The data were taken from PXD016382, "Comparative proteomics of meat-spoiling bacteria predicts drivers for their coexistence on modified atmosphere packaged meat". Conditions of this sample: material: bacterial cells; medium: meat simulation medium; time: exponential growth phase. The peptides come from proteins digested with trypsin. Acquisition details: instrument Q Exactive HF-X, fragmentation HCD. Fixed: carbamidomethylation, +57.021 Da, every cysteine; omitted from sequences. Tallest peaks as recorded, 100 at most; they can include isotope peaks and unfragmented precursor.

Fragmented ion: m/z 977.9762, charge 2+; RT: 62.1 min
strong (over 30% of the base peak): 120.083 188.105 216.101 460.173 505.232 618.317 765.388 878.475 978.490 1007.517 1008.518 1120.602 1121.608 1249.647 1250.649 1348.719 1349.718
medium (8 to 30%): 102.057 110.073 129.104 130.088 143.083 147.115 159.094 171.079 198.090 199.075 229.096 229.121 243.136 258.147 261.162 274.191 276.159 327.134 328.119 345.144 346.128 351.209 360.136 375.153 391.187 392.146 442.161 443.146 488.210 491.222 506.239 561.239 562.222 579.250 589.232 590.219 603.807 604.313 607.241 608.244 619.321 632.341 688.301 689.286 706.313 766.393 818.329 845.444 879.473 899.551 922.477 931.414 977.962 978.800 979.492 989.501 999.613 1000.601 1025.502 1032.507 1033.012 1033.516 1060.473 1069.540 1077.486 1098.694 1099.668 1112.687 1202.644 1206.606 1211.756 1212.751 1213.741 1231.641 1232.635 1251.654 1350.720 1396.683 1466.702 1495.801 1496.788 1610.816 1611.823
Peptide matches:
- NTEDFVELELFINDEK (90%)
Modified residues: none
Chemical formula: C87H131N19O32
Theoretical neutral mass: 1953.9208 Da
Precursor error: +8.7 ppm
Share of listed intensity explained: 70%
Backbone bonds with an ion: 14 of 15
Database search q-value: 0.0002
From protein: DUF2969 domain-containing protein (RAK27_00490, A0AAW9JRD9)
Observed mass: 1953.938 Da
Peak labels: 147.115 = y1; 276.159 = y2; 391.187 = y3; 505.232 = y4; 618.317 = y5; 765.388 = y6; 878.475 = y7; 1007.517 = y8; 1120.602 = y9; 1249.647 = y10; 1348.719 = y11; 1610.816 = y13; 216.101 = b2; 345.144 = b3; 460.173 = b4; 607.241 = b5; 706.313 = b6; 1077.486 = b9; 129.104 = y1-H2O; 130.088 = y1-NH3; 258.147 = y2-H2O; 488.210 = y4-NH3; 989.501 = y8-H2O; 1231.641 = y10-H2O; 198.090 = b2-H2O; 199.075 = b2-NH3; 327.134 = b3-H2O; 328.119 = b3-NH3; 442.161 = b4-H2O; 443.146 = b4-NH3; 589.232 = b5-H2O; 590.219 = b5-NH3; 688.301 = b6-H2O; 689.286 = b6-NH3; 818.329 = b7-NH3; 931.414 = b8-NH3; 188.105 = a2; 579.250 = a5; 229.121 = int. VE; 243.136 = int. EL; 261.162 = int. LF; 346.128 = int. TED; 491.222 = int. EDFV; 102.057 = E immonium; 120.083 = F immonium; 506.239 = y4 iso1; 608.244 = b5 iso1; 619.321 = y5 iso1; 766.393 = y6 iso1; 879.473 = y7 iso1; 1008.518 = y8 iso1; 1121.608 = y9 iso1; 1232.635 = y10-H2O iso1; 1250.649 = y10 iso1; 1251.654 = y10 iso2; 1349.718 = y11 iso1; 1350.720 = y11 iso2; 1611.823 = y13 iso1